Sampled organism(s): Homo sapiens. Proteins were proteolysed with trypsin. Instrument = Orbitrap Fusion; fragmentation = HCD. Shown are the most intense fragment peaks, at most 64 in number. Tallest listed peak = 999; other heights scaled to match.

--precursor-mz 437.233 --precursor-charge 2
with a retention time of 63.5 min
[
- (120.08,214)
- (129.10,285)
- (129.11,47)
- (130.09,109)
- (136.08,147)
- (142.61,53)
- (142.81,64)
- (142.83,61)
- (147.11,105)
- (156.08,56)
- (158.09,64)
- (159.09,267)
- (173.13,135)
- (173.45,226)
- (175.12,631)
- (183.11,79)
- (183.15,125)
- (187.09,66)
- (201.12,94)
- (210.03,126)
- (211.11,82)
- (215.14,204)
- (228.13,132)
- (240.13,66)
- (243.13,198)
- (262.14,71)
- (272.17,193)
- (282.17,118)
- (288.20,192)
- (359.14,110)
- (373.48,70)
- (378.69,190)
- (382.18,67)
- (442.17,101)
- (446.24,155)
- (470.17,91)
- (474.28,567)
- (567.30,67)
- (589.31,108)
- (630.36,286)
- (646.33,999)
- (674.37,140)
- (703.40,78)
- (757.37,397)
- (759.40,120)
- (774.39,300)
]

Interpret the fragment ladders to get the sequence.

Precursor m/z = 437.233, charge = 2+, neutral mass = 872.451 Da.

Reading from the C-terminal end, the y series starts at water plus a proton (19.018):
y1 175.12: +156.10 = R
y2 288.20: +113.08 = L/I
y3 474.28: +186.08 = W
y4 589.31: +115.03 = D
y5 646.33: +57.02 = G
y6 774.39: +128.06 = Q
Subtract the last y ion from the whole peptide (MH+): 99.07 = V

So the match is VQGDWIR, and its mass works out to 872.450 Da. Note that the steps do not separate L from I.

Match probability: 99%
Matched peaks:
175.12 y1
288.20 y2
474.28 y3
589.31 y4
646.33 y5
774.39 y6
228.13 b2
158.09 y1-NH3
757.37 y6-NH3
378.69 y6-H2O^2+
211.11 b2-NH3
359.14 int. GDW
159.09 Imm-W